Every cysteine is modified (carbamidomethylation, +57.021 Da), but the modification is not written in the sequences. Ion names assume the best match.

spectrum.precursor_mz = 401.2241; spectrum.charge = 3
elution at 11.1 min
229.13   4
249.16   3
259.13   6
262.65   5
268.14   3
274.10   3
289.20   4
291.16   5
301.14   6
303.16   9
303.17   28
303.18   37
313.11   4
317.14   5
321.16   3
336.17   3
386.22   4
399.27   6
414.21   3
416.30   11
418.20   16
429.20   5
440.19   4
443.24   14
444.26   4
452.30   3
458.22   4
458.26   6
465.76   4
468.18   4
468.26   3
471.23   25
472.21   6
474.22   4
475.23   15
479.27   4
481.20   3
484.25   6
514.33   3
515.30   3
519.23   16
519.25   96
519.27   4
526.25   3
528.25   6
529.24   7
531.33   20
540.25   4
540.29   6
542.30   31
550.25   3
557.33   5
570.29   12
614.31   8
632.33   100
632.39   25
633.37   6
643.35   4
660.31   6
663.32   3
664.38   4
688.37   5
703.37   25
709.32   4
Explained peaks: y3 +KIR at 416.30, y4 +D at 531.33, y5 +T at 632.39, b4 at 414.21, b5 +G at 471.23, y3-NH3 at 399.27, b3-NH3 at 268.14, a4 at 386.22, a5 at 443.24
Peptide: ARGEGVTDKIR, 99%
Mods: none; Explained intensity: 16%; Bond coverage: 5 of 10; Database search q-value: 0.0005; Protein: Phosphonates-binding protein (CCNA_00367, A0A0H3C4D8); Protein positions: 213-223; Taxon: Caulobacter vibrioides; Observed mass: 1200.650 Da

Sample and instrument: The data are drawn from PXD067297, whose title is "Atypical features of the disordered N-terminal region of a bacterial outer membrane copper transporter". Sample origin: Caulobacter vibrioides NA1000. Sample conditions: strain: NA1000; medium: PYE. Protease for the digest: trypsin. What were the spectra measured on? timsTOF Pro.